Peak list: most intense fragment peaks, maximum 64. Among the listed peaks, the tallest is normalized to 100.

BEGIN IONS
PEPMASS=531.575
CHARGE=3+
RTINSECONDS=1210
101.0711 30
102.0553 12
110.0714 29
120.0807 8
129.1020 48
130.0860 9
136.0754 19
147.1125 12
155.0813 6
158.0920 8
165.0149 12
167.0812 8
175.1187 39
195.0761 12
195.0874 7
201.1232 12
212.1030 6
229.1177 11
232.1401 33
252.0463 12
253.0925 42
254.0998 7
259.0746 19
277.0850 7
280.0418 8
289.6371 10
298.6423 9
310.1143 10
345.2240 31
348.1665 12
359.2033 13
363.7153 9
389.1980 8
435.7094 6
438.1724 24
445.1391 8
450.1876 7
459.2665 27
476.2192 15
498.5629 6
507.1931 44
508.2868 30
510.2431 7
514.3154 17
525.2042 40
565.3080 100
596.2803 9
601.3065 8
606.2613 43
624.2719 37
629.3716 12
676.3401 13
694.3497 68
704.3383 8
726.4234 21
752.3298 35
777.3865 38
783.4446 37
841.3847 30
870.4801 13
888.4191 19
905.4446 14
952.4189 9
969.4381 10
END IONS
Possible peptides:
* DHGQSVQM(+15.99)EGYLGR - 0.99
PTMs: oxidation on M8
Matched intensity: 68%
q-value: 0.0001
From protein: Isoform 2 of Spectrin beta chain, erythrocytic (SPTB, P11277-2)
Taxon: Homo sapiens
Observed mass: 1591.703 Da
Annotation: 565.3080 y5, 694.3497 y6, 507.1931 b5-H2O, 606.2613 b6-H2O, 253.0925 b2, 525.2042 b5, 175.1187 y1, 777.3865 y7-CH4SO, 624.2719 b6, 752.3298 b7, 232.1401 y2, 345.2240 y3, 101.0711 immonium Q, 508.2868 y4, 841.3847 y7, 110.0714 immonium H, 438.1724 b4, 136.0754 immonium Y, 259.0746 M(+15.99)E-H2O internal, 476.2192 y8-H2O²⁺, 905.4446 y8-CH4SO, 676.3401 y6-H2O, 102.0553 immonium E, 310.1143 b3, 969.4381 y8, 596.2803 a6, 952.4189 y8-NH3, 158.0920 y1-NH3, 277.0850 M(+15.99)E internal, 254.0998 b5-H2O²⁺, 510.2431 p-CH4SO³⁺, 450.1876 b8²⁺, 195.0874 HG internal

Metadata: Taxon: Homo sapiens. Sample conditions: material: right atrium biopsy; clinical group: mitral valve regurgitation; fraction: 2. Digestion of the proteins employed trypsin. Acquisition: HCD on Q Exactive.